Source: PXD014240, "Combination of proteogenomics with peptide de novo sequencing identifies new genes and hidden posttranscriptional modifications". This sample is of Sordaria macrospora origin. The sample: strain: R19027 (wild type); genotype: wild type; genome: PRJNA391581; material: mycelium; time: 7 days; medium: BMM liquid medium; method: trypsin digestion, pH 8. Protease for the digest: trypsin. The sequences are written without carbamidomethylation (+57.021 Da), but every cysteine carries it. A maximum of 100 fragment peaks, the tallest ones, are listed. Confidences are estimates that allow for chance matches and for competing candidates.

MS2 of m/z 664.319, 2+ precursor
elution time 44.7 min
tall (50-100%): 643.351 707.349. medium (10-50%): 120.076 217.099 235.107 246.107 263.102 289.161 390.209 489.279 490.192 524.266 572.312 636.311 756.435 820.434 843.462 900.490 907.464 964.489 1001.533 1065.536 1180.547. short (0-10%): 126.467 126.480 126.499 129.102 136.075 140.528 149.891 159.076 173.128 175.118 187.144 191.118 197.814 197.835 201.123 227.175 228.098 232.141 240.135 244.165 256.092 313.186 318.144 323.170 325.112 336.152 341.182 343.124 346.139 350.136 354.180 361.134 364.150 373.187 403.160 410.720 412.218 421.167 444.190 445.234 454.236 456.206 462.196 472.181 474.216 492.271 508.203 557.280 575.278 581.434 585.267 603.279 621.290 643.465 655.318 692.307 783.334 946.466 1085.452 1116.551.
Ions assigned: 175.12 = y1 +R, 232.14 = y2 +G, 289.16 = y3 +G, 390.21 = y4 +T, 489.28 = y5 +V, 636.31 = y6 +M[Oxidation], 707.35 = y7 +A, 354.18 = y7^2, 820.43 = y8 +I, 410.72 = y8^2, 907.46 = y9 +S, 454.24 = y9^2, 964.49 = y10 +G, 1065.54 = y11 +T, 263.10 = b2 +FD, 364.15 = b3 +T, 421.17 = b4 +G, 508.20 = b5 +S, 621.29 = b6 +I, 373.19 = y4-NH3, 572.31 = y6-CH4SO, 643.35 = y7-CH4SO, 756.44 = y8-CH4SO, 843.46 = y9-CH4SO, 445.23 = y9-H2O^2, 900.49 = y10-CH4SO, 946.47 = y10-H2O, 1001.53 = y11-CH4SO, 524.27 = y11-H2O^2, 346.14 = b3-H2O, 403.16 = b4-H2O, 490.19 = b5-H2O, 603.28 = b6-H2O, 235.11 = a2, 336.15 = a3, 655.32 = prec-H2O^2, 159.08 = internal TG, 173.13 = internal SI-CO, 201.12 = internal SI, 228.10 = internal TGS-H2O, 246.11 = internal TGS, 361.13 = internal DTGS
Candidates, best first: {"FDTGSIAM[Oxidation]VTGGR": "firm, 99%"}
Elemental formula: C55H90N16O20S | Bonds covered: 11 of 12 | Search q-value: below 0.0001 | From protein: 40S ribosomal protein S4 (SMACR_05267, A0A8S9A292) | Species: Sordaria macrospora | Stretches of unproven order: F1-D2